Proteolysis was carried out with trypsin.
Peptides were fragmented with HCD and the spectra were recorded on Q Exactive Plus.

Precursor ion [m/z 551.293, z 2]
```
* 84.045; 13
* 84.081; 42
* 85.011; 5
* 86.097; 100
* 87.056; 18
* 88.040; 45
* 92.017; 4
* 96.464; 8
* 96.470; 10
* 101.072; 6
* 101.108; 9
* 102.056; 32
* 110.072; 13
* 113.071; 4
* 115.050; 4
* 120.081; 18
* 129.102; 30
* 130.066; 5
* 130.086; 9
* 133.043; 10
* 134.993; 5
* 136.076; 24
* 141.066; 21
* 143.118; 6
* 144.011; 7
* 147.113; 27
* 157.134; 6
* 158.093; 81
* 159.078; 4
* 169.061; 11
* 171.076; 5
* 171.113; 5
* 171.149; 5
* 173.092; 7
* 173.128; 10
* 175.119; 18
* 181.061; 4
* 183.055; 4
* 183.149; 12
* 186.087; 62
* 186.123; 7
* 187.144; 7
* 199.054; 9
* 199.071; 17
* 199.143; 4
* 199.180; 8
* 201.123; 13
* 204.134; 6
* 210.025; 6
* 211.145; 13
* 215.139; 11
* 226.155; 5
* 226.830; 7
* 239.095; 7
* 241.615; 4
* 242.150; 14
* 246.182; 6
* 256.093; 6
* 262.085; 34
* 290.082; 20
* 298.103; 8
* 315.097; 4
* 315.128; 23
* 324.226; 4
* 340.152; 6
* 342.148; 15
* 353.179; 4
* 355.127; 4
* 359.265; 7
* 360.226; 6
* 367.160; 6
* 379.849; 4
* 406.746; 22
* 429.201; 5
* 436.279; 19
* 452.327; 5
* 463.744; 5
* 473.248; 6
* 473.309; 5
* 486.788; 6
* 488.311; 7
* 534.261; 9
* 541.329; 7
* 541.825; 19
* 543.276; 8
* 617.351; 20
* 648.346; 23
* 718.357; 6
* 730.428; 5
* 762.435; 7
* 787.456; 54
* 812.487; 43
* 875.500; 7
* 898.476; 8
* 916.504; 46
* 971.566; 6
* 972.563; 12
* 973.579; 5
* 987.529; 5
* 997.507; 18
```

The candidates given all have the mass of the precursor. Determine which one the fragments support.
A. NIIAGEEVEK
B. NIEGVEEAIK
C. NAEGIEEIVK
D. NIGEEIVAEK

Candidate C.

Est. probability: 99%
Annotated peaks: 147.113 [y1 +K]; 246.182 [y2 +V]; 359.265 [y3 +I]; 488.311 [y4 +E]; 617.351 [y5 +E]; 730.428 [y6 +I]; 787.456 [y7 +G]; 916.504 [y8 +E]; 987.529 [y9 +A]; 186.087 [b2 +NA]; 315.128 [b3 +E]; 129.102 [y1-H2O]; 130.086 [y1-NH3]; 898.476 [y8-H2O]; 169.061 [b2-NH3]; 298.103 [b3-NH3]; 355.127 [b4-NH3]; 87.056 [a1]; 158.093 [a2]; 429.201 [int EGIE]; 84.045 [Imm-E-H2O]; 84.081 [Imm-K-NH3]; 86.097 [Imm-L/I]; 101.108 [Imm-K]; 102.056 [Imm-E]